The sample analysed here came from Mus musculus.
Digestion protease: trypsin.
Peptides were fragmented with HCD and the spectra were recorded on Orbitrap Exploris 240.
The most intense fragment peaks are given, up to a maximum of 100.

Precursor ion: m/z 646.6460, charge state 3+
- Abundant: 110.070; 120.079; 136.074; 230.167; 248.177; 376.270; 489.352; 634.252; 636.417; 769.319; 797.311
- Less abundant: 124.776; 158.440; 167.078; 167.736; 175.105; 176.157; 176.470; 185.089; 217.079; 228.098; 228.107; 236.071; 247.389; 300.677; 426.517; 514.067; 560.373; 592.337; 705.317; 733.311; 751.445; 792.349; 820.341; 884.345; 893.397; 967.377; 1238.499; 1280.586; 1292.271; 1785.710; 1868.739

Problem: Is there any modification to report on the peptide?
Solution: Yes, specifically oxidation on M4 and a TMT 6/10/11-plex tag on K15.

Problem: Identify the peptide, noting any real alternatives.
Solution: TRDM(ox)GGYSTTTDFIK(tmt)
Conf.: very strong, 99%
Other possibilities: nothing close

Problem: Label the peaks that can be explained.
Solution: imm. F = 120.079, imm. Y = 136.074, internal-TD = 217.079, cleaved tag = 230.167, y1 = 376.270, y2 = 489.352, b6 = 634.252, y3 = 636.417, b7-CH4SO = 733.311, y4 = 751.445, a7 = 769.319, b7 = 797.311, b8-CH4SO = 820.341, b8 = 884.345, b9-H2O = 967.377